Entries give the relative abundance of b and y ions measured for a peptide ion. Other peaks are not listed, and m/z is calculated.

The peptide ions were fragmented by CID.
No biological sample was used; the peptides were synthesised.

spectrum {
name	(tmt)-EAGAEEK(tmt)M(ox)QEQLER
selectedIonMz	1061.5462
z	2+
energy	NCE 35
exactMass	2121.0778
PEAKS
359.213 [19.4] (b1)
417.246 [4.8] (y3)
430.250 [16.1] (b2)
487.271 [14.5] (b3)
545.304 [53.2] (y4)
558.308 [21.0] (b4)
587.329 [3.2] (b7 2+)
653.853 [6.5] (y8 2+)
674.347 [11.3] (y5)
687.351 [64.5] (b5)
718.374 [12.9] (y9 2+)
782.896 [6.5] (y10 2+)
789.398 [8.1] (b10 2+)
802.405 [22.6] (y6)
816.394 [74.2] (b6)
818.414 [6.5] (y11 2+)
846.925 [14.5] (y12 2+)
853.427 [9.7] (b11 2+)
882.443 [100.0] (y13 2+)
909.969 [8.1] (b12 2+)
949.441 [11.3] (y7)
974.490 [51.6] (b13 2+)
1173.652 [30.6] (b7)
1306.699 [29.0] (y8)
1320.687 [6.5] (b8)
1435.741 [24.2] (y9)
1448.746 [4.8] (b9)
1564.784 [4.8] (y10)
1577.788 [24.2] (b10)
1692.842 [4.8] (y12)
1705.847 [6.5] (b11)
1763.880 [8.1] (y13)
1818.931 [1.6] (b12)
1947.973 [29.0] (b13)
}

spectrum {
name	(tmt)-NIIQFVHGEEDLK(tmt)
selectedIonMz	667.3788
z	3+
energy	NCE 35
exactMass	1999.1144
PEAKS
344.213 [4.0] (b1)
376.276 [21.0] (y1)
457.297 [13.0] (b2)
489.360 [56.0] (y2)
528.780 [68.0] (y7 2+)
541.321 [44.0] (b7 2+)
570.381 [25.0] (b3)
578.314 [10.0] (y8 2+)
604.387 [28.0] (y3)
634.353 [30.0] (b9 2+)
651.848 [6.0] (y9 2+)
698.440 [59.0] (b4)
715.878 [4.0] (y10 2+)
733.429 [31.0] (y4)
756.388 [38.0] (b11 2+)
828.962 [2.0] (y12 2+)
845.508 [50.0] (b5)
862.472 [25.0] (y5)
919.493 [100.0] (y6)
944.577 [91.0] (b6)
1056.552 [28.0] (y7)
1081.636 [2.0] (b7)
1155.621 [2.0] (y8)
}

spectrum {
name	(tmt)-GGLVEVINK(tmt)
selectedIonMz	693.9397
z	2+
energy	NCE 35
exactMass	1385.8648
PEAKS
287.192 [8.3] (b1)
344.213 [19.4] (b2)
376.276 [25.0] (y1)
457.297 [62.5] (b3)
490.319 [61.8] (y2)
556.366 [54.2] (b4)
603.403 [66.7] (y3)
685.408 [100.0] (b5)
702.471 [41.7] (y4)
784.477 [67.4] (b6)
831.514 [69.4] (y5)
897.561 [46.5] (b7)
930.582 [47.2] (y6)
1011.604 [19.4] (b8)
1043.666 [6.2] (y7)
1100.688 [9.7] (y8)
}

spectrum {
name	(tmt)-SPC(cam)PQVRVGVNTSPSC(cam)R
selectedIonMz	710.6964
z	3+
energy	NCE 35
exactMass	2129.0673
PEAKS
317.202 [14.0] (b1)
414.255 [1.0] (b2)
519.234 [9.0] (y4)
527.787 [13.0] (b7 2+)
574.286 [21.0] (b3)
577.321 [4.0] (b8 2+)
606.266 [13.0] (y5)
616.812 [4.0] (y11 2+)
655.366 [6.0] (b10 2+)
666.346 [5.0] (y12 2+)
671.338 [4.0] (b4)
712.388 [1.0] (b11 2+)
762.911 [9.0] (b12 2+)
778.902 [19.0] (y14 2+)
799.397 [10.0] (b5)
806.427 [29.0] (b13 2+)
821.357 [10.0] (y7)
858.917 [6.0] (y15 2+)
898.465 [24.0] (b6)
907.443 [100.0] (y16 2+)
920.425 [4.0] (y8)
977.447 [22.0] (y9)
978.485 [24.0] (b16 2+)
1076.515 [11.0] (y10)
}

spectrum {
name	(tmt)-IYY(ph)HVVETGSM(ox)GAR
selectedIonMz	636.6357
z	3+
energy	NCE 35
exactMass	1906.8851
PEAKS
303.178 [2.0] (y3)
343.254 [2.0] (b1)
443.707 [100.0] (b4 2+)
450.213 [2.0] (y4)
493.241 [64.0] (b5 2+)
506.318 [3.0] (b2)
511.750 [1.0] (y10 2+)
537.245 [5.0] (y5)
542.775 [42.0] (b6 2+)
580.280 [5.0] (y11 2+)
594.266 [24.0] (y6)
607.296 [43.0] (b7 2+)
657.820 [6.0] (b8 2+)
686.331 [4.0] (b9 2+)
695.314 [23.0] (y7)
701.795 [1.0] (y12 2+)
729.847 [2.0] (b10 2+)
749.347 [6.0] (b3)
783.326 [2.0] (y13 2+)
803.365 [2.0] (b11 2+)
824.357 [44.0] (y8)
831.875 [2.0] (b12 2+)
867.394 [3.0] (b13 2+)
886.406 [16.0] (b4)
923.425 [46.0] (y9)
985.475 [2.0] (b5)
1022.494 [5.0] (y10)
1084.543 [1.0] (b6)
}

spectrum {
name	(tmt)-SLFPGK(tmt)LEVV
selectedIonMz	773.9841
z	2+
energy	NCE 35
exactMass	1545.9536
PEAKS
317.202 [12.0] (b1)
430.286 [29.0] (b2)
485.810 [2.0] (y7 2+)
544.847 [17.0] (b6 2+)
559.345 [2.0] (y8 2+)
577.355 [50.0] (b3)
601.389 [22.0] (b7 2+)
665.910 [100.0] (b8 2+)
674.407 [4.0] (b4)
715.445 [84.0] (b9 2+)
731.429 [2.0] (b5)
816.539 [3.0] (y5)
873.561 [5.0] (y6)
970.613 [79.0] (y7)
1088.687 [1.0] (b6)
1117.682 [21.0] (y8)
1201.771 [1.0] (b7)
1230.766 [7.0] (y9)
}

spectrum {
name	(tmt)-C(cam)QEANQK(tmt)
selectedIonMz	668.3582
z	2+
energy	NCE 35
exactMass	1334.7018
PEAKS
376.276 [61.0] (y1)
390.201 [68.0] (b1)
473.761 [18.0] (y6 2+)
504.334 [53.0] (y2)
518.259 [45.0] (b2)
618.377 [50.0] (y3)
647.302 [91.0] (b3)
689.414 [100.0] (y4)
718.339 [43.0] (b4)
818.457 [63.0] (y5)
832.382 [45.0] (b5)
946.516 [70.0] (y6)
960.441 [59.0] (b6)
}